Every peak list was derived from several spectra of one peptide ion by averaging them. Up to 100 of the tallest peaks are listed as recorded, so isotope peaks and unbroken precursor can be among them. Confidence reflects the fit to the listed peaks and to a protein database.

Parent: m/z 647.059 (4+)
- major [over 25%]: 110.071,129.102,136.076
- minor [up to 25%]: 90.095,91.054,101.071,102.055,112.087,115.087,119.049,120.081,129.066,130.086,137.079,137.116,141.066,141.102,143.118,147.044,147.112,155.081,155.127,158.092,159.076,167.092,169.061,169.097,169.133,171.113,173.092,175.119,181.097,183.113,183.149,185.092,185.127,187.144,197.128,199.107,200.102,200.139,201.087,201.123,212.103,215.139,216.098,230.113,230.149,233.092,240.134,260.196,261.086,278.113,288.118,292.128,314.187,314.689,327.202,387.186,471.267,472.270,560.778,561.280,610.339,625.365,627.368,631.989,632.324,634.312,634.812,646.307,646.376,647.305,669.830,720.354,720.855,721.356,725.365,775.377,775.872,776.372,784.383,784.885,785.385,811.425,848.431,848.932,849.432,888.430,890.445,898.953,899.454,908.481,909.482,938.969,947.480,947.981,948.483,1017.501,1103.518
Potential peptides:
- YNANDNPTKQTAFSQYDRPQAR (prob. 99%)
Modifications: none | Formula: C110H165N35O38 | Theoretical neutral mass: 2584.2055 Da | Bond coverage: 12 of 21 | Order not fixed by the main ion series: Y1-N2, A3-N6, S14-D17, P19-A21
What each peak is: 101.071 [imm. Q] | 112.087 [imm. R-NH3] | 120.081 [imm. F] | 136.076 [imm. Y] | 137.079 [imm. Y iso1] | 155.081 [int TA-H2O] | 158.092 [y1-NH3+] | 171.113 [int PT-CO] | 173.092 [int TA] | 175.119 [y1+] | 181.097 [int PT-H2O] | 199.107 [int PT] | 200.102 [int QA] | 212.103 [int NP] | 216.098 [int SQ] | 230.113 [int QT] | 230.149 [int TK] | 261.086 [b2-NH3+] | 278.113 [b2+] | 292.128 [int QY] | 314.187 [y5++] | 314.689 [y5++ iso1] | 327.202 [int PTK] | 471.267 [y4+] | 472.270 [y4+ iso1] | 560.778 [y9++] | 561.280 [y9++ iso1] | 610.339 [y5-NH3+] | 627.368 [y5+] | 631.989 [y16+++] | 632.324 [y16+++ iso1] | 634.312 [y10++] | 634.812 [y10++ iso1] | 669.830 [y11++] | 720.354 [y12++] | 720.855 [y12++ iso1] | 721.356 [y12++ iso2] | 725.365 [y6-NH3+] | 775.377 [y13-H2O++] | 775.872 [y13-NH3++] | 776.372 [y13-NH3++ iso1] | 784.383 [y13++] | 784.885 [y13++ iso1] | 785.385 [y13++ iso2] | 848.431 [y14++] | 848.932 [y14++ iso1] | 849.432 [y14++ iso2] | 888.430 [y7-NH3+] | 890.445 [y15-NH3++] | 898.953 [y15++] | 899.454 [y15++ iso1] | 938.969 [y16-NH3++] | 947.480 [y16++] | 947.981 [y16++ iso1] | 948.483 [y16++ iso2] | 1103.518 [y9-NH3+]

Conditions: Source organism: Escherichia coli. Method used for fragmentation: HCD.